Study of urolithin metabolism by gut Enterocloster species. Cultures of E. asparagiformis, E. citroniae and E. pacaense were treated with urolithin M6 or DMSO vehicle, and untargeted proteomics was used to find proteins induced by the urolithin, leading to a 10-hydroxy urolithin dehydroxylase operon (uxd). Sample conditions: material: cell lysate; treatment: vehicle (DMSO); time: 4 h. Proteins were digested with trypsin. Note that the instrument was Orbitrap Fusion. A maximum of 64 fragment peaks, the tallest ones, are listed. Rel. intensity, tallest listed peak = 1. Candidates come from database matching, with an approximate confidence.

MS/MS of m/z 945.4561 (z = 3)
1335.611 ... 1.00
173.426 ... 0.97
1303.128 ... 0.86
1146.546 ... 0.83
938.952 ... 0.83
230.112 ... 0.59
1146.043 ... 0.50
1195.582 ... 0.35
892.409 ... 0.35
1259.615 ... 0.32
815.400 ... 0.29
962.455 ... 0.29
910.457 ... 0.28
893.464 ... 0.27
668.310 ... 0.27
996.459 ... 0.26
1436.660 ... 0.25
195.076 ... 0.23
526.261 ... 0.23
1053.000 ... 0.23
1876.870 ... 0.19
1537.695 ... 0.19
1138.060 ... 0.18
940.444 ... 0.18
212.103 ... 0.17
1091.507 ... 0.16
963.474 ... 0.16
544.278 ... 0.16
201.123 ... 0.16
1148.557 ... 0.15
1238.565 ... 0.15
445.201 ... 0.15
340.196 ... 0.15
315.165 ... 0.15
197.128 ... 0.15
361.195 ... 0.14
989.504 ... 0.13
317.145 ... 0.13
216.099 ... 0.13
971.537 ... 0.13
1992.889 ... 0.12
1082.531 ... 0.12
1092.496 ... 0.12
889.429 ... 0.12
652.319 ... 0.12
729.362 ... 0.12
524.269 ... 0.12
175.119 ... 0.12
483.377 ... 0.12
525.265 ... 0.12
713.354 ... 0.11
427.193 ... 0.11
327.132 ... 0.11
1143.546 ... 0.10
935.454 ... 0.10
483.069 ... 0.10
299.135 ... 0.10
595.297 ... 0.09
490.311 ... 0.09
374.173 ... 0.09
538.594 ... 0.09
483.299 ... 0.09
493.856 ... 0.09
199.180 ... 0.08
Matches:
- TQSGAVWLDPNKTTPFEFYQYWR [secure]
Modifications: none; Molecular formula: C134H184N32O37; Matched intensity: 67%; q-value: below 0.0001; Protein: Tyrosine--tRNA ligase (tyrS, A0ABV1D8X3); Protein positions: 231-253; Residues whose order the peaks leave open: T1-Q2, P10-K12
Marked peaks:
175.119  y1+
212.103  b2-H2O+
216.099  internal-QS
230.112  b2+
299.135  b3-H2O+
315.165  internal-SGAV
317.145  b3+
327.132  internal-DPN
340.196  internal-PNK
361.195  y2+
374.173  b4+
427.193  b5-H2O+
445.201  b5+
524.269  y3+
526.261  b6-H2O+
544.278  b6+
652.319  y4+
668.310  y9++
815.400  y5+
938.952  y14++
940.444  b9-H2O+
962.455  y6+
996.459  y15++
1053.000  y16++
1091.507  y7+
1146.043  y17++
1146.546  y17++ M+1
1195.582  y18++
1238.565  y8+
1259.615  y20++
1303.128  y21++
1335.611  y9+
1436.660  y10+
1537.695  y11+
1876.870  y14+